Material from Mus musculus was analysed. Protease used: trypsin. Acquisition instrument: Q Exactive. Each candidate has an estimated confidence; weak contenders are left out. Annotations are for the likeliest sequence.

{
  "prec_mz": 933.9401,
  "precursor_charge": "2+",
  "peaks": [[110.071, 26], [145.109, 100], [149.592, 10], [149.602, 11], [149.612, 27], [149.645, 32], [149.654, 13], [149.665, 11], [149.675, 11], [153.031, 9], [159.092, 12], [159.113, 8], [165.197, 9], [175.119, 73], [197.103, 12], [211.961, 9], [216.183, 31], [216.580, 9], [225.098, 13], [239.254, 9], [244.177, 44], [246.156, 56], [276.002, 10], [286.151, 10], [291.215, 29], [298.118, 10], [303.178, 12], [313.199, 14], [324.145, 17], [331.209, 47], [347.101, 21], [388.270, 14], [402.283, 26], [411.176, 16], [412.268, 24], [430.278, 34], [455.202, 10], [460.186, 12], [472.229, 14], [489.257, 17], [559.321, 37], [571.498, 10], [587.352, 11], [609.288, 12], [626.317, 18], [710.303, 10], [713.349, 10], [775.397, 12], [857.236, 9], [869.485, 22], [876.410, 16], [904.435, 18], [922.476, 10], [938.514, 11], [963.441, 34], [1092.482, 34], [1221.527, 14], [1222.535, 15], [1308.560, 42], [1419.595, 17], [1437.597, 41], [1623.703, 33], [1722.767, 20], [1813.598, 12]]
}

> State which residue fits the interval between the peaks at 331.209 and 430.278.
Taking the difference yields 99.069, in agreement with valine (V), residue mass 99.068.

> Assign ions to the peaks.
{"175.119": "y1 +R", "303.178": "y2 +Q", "489.257": "y3 +W", "626.317": "y4 +H", "713.349": "y5 +S", "876.410": "y6 +Y", "963.441": "y7 +S", "1092.482": "y8 +E", "1221.527": "y9 +E", "1308.560": "y10 +S", "1437.597": "y11 +E", "1623.703": "y13 +SV", "244.177": "b1 +[iTRAQ4plex]-V", "331.209": "b2 +S", "430.278": "b3 +V", "559.321": "b4 +E", "775.397": "b6 +SE", "904.435": "b7 +E", "286.151": "y2-NH3", "472.229": "y3-NH3", "609.288": "y4-NH3", "1419.595": "y11-H2O", "710.303": "y11-H2O²⁺", "313.199": "b2-H2O", "412.268": "b3-H2O", "216.183": "a1", "402.283": "a3", "197.103": "internal SH-CO", "225.098": "internal SH", "324.145": "internal HW", "411.176": "internal SHW", "110.071": "immonium H", "159.092": "immonium W", "145.109": "cleaved tag", "1222.535": "y9 13C"}

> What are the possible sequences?
[iTRAQ4plex]-VSVESEESYSHWQR [high, 99%]

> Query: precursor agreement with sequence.
m/z (calc) = 933.9406; error = -0.5 ppm.

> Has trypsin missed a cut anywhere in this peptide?
No.

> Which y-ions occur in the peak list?
y1, y2, y3, y4, y5, y6, y7, y8, y9, y10, y11 and y13.